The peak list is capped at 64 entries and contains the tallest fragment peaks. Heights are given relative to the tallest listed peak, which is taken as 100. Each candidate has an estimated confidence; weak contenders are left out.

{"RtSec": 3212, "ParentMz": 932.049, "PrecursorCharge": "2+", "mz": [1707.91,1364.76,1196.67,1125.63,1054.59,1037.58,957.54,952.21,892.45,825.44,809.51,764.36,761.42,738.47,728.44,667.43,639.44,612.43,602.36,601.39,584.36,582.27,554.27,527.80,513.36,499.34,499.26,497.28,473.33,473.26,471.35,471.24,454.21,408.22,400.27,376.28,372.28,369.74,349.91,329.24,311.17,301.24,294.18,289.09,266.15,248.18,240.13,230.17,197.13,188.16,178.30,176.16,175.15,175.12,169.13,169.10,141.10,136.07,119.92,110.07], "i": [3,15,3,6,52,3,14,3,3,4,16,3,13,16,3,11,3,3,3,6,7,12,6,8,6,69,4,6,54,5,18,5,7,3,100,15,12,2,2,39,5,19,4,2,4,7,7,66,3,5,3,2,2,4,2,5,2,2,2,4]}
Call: (+229.16)-VAVPAAAPPVC(+57.02)QPK(+229.16) - 0.99
Modifications: a TMT 6/10/11-plex tag on the N-terminus, carbamidomethylation on C11 and a TMT 6/10/11-plex tag on K14
Backbone bonds with an ion: 11 of 13
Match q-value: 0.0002
Observed mass: 1862.083 Da
Interpreted peaks: 376.28 [y1] | 473.33 [y2] | 601.39 [y3] | 761.42 [y4] | 957.54 [y6] | 1054.59 [y7] | 527.80 [y7^2] | 1125.63 [y8] | 1196.67 [y9] | 1364.76 [y11] | 329.24 [b1] | 400.27 [b2] | 499.34 [b3] | 667.43 [b5] | 738.47 [b6] | 809.51 [b7] | 584.36 [y3-NH3] | 301.24 [a1] | 372.28 [a2] | 471.35 [a3] | 639.44 [a5] | 141.10 [int. PA-CO] | 169.10 [int. PA] | 169.13 [int. VP-CO] | 197.13 [int. VP] | 240.13 [int. PAA] | 266.15 [int. APP] | 289.09 [int. C(+57.02)Q] | 294.18 [int. PPV] | 311.17 [int. PAAA] | 408.22 [int. PAAAP] | 454.21 [int. PPVC(+57.02)] | 582.27 [int. PPVC(+57.02)Q] | 230.17 [tag ion]

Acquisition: The study covers Homo sapiens and Mus musculus. Cleavage enzyme: trypsin. Fragmentation | HCD.